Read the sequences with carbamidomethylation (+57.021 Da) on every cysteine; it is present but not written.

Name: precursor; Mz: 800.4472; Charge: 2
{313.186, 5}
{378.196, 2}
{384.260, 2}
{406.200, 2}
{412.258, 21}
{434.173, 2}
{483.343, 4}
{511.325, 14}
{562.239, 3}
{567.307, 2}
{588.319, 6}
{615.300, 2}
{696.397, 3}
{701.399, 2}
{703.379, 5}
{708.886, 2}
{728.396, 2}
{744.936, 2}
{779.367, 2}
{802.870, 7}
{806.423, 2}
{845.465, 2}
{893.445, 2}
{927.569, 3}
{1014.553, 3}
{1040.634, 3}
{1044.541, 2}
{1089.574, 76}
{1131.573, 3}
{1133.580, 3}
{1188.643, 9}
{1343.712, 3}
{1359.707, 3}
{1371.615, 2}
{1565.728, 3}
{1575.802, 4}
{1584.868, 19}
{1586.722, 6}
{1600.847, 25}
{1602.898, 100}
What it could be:
1. ALQVVPVSGNLFAER, probability 90%
Monoisotopic mass: 1598.8780 Da
Cleavages seen: 5 of 14
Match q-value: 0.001
Measured neutral mass: 1598.880 Da
Assigned peaks: 806.423 -> y7 | 893.445 -> y8 | 1089.574 -> y10 | 1188.643 -> y11 | 313.186 -> b3 | 412.258 -> b4 | 511.325 -> b5 | 384.260 -> a4

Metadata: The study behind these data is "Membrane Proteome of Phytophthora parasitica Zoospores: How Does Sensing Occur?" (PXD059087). Material from Phytophthora nicotianae was analysed. Sample details: material: zoospore flagella membrane fraction; time: zoospore stage; medium: V8 liquid medium, then 2% water agar for 7 days, zoospores released in water; extract: membrane-enriched (Mem-PER), SDS-PAGE gel band in-gel tryptic digest. Proteolytic enzyme: trypsin. Instrument used: timsTOF Pro.